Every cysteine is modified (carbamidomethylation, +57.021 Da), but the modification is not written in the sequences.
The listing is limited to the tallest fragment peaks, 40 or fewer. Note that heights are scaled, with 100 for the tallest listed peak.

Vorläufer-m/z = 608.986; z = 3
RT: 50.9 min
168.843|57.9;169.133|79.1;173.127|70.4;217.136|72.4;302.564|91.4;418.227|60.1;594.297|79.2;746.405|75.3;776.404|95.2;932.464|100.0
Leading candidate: SIHAGQVTVADGSALAAEK (confidence 60%) / anything else (confidence 40%)
Ion assignments: 173.127 (a2), 418.227 (y4), 594.297 (b6), 746.405 (y8), 776.404 (b8-H2O), 932.464 (y10)

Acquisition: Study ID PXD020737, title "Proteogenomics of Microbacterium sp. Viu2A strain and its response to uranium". Organism of origin: Microbacterium sp. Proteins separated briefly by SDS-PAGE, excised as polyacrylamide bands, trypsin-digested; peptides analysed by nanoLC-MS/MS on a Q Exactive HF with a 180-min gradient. Sample details: strain: Viu2A. Protein cleavage by trypsin. The instrument used was Q Exactive HF.